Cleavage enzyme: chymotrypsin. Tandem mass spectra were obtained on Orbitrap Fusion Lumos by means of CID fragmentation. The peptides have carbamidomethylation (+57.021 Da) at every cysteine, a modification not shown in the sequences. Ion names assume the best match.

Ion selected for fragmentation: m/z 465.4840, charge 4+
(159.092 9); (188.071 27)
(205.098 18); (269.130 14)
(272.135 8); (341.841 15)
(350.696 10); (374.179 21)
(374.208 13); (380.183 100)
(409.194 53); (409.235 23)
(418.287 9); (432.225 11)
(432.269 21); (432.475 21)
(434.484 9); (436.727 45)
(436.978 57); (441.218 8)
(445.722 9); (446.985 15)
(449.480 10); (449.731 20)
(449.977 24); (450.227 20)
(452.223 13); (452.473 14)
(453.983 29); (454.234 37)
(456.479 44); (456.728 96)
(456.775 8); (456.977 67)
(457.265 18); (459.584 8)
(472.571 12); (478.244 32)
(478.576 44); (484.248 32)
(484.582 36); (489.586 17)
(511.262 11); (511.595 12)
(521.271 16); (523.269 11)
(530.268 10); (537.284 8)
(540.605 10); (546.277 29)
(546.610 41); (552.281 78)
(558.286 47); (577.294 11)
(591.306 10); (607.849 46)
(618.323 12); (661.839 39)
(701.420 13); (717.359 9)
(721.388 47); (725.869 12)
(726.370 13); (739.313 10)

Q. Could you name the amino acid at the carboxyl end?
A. Tryptophan, symbol W.

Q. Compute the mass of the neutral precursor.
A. 1857.907 Da, the result of (m/z minus 1.00728) times 4.

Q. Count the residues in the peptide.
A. 15 residues in total.

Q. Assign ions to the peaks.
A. {"205.098": "y1+", "521.271": "y4+", "721.388": "y6+", "374.208": "y9+++", "618.323": "y10++", "661.839": "y11++", "725.869": "y12++", "484.248": "y12+++", "436.727": "y14++++", "272.135": "b2+", "409.194": "b3+", "269.130": "b4++", "739.313": "b6+", "341.841": "b8+++", "380.183": "b9+++", "489.586": "b12+++", "523.269": "b13+++", "552.281": "b14+++", "717.359": "y12-NH3++", "159.092": "imm(W)", "436.978": "y14++++ 13C", "484.582": "y12+++ 13C", "726.370": "y12++ 13C"}

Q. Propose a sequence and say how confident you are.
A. DRHQSDRKDSIKTSW [0.99]